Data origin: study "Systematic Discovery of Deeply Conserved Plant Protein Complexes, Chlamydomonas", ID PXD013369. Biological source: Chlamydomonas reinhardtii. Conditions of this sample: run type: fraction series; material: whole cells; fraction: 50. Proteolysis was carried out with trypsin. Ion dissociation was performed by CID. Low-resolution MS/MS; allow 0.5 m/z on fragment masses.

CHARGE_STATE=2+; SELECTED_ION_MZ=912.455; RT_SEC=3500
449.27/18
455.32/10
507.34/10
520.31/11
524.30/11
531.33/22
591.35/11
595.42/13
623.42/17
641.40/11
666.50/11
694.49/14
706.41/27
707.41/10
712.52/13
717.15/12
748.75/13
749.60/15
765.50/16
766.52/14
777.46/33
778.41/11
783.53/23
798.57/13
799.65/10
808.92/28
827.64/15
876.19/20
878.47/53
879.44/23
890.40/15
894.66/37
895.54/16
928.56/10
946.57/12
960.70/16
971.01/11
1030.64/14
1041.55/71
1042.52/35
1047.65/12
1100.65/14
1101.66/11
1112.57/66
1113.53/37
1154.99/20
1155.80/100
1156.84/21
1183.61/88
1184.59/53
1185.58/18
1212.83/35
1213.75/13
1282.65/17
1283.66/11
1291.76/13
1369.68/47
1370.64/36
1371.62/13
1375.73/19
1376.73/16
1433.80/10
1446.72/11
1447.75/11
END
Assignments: 1183.61 is y(12), 1041.55 is y(10), 1112.57 is y(11), 878.47 is y(9), 1184.59 is y(12) iso1, 1369.68 is y(14), 1113.53 is y(11) iso1, 1370.64 is y(14) iso1, 1042.52 is y(10) iso1, 777.46 is y(8), 706.41 is y(7), 879.44 is y(9) iso1, 783.53 is b(9), 1375.73 is b(15), 449.27 is y(4), 1282.65 is y(13), 623.42 is b(7)-H2O, 1376.73 is b(15) iso1, 765.50 is b(9)-H2O, 827.64 is y(17)++, 1100.65 is b(12)-H2O, 694.49 is b(8)-H2O, 1030.64 is b(11)-NH3, 712.52 is b(8), 1047.65 is b(11), 946.57 is b(10), 778.41 is y(8) iso1, 641.40 is b(7), 524.30 is b(6)-H2O, 1283.66 is y(13) iso1, 520.31 is y(5), 1446.72 is b(16), 591.35 is y(6), 1447.75 is b(16) iso1, 707.41 is y(7) iso1, 928.56 is b(10)-H2O, 455.32 is b(5)
Proposed sequence: GLQGVSVAAYTADAAAAC[Carbamidomethyl]K
Probability correct: 99%
Modifications: carbamidomethylation on C18
Formula: C77H126N22O27S
Theoretical neutral mass: 1822.8883 Da
Explained intensity: 63%
Bond coverage: 13 of 18
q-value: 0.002
From protein: Fe-assimilating protein 1 (h43, Q9LD42)
Protein's organism: Chlamydomonas reinhardtii
Measured neutral mass: 1822.895 Da
Stretches of unproven order: G1-L2, Q3-V5, A17-K19